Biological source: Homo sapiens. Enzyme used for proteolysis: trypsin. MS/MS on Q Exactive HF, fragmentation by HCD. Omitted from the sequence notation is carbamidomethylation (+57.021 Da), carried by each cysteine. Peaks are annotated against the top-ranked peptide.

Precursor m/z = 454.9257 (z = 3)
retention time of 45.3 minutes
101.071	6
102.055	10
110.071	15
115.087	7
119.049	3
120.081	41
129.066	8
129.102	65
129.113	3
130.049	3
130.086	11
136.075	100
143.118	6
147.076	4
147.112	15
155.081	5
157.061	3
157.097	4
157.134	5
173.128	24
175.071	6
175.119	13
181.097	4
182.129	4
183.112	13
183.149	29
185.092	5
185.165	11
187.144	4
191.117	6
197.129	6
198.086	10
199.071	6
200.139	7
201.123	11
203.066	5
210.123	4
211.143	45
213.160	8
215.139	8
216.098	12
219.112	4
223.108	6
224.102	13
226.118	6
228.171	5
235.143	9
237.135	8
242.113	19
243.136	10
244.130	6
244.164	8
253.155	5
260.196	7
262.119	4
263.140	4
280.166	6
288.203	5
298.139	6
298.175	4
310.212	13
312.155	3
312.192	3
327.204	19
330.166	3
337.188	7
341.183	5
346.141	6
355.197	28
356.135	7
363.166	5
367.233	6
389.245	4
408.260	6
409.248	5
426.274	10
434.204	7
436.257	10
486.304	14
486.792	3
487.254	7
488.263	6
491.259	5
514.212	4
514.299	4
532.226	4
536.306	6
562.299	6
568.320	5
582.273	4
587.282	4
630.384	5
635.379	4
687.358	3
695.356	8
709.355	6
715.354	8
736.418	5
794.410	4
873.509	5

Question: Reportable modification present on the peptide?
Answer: None to report.

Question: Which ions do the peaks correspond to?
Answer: 101.07 is a1, 102.06 is imm. E, 129.10 is y1-18, 130.09 is y1-17, 136.08 is imm. Y, 147.11 is y1, 200.14 is a2, 210.12 is b2-18, 260.20 is y2, 389.25 is y3, 486.79 is y8^2, 568.32 is y9^2, 587.28 is b5-18, 630.38 is y5, 873.51 is y7

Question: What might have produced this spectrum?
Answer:
- QVYVDKLQELK (confident, 99%)